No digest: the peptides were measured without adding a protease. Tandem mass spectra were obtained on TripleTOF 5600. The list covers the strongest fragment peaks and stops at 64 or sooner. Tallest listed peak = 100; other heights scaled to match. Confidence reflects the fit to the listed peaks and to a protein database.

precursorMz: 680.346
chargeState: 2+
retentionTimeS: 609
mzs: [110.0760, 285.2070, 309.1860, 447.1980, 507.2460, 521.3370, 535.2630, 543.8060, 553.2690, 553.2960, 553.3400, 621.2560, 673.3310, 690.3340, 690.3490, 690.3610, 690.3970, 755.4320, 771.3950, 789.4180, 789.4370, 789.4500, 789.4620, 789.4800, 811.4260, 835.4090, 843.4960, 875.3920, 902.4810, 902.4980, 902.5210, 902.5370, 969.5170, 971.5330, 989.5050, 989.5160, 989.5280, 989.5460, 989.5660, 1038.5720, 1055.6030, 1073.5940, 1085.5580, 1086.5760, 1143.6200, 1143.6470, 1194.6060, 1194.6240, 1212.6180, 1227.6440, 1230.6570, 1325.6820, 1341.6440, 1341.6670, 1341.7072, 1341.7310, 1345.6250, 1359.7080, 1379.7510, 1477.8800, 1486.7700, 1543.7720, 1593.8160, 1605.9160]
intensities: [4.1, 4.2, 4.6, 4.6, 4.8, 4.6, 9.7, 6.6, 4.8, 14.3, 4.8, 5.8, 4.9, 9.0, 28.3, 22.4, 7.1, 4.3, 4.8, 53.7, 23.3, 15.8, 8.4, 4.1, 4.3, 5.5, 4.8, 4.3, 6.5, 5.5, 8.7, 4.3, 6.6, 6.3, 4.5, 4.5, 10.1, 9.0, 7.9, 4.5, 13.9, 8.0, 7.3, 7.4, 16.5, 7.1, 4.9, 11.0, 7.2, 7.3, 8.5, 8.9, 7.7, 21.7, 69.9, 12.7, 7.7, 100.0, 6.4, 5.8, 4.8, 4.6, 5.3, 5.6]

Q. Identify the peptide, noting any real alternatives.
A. ESGPSIVHRKCF 0.99

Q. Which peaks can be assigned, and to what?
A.
y9^2	543.8060
b6-H2O	553.2690
y4	553.2960
y5-NH3	673.3310
y5	690.3490
y6	789.4180
y7	902.4980
y8-H2O	971.5330
y8	989.5280
b10-H2O	1073.5940
y9	1086.5760
y10	1143.6200
b11	1194.6060
y11-H2O	1212.6180
y11	1230.6570

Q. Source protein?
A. Actin, cytoplasmic 2 (ACTG1, P63261), residues 364 to 375 (other genes whose proteins hold it: 5).

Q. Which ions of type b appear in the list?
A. b11.

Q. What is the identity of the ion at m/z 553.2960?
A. The ion y4 gives the peak at m/z 553.2960; it corresponds to the last 4 residues (RKCF), charge 1+.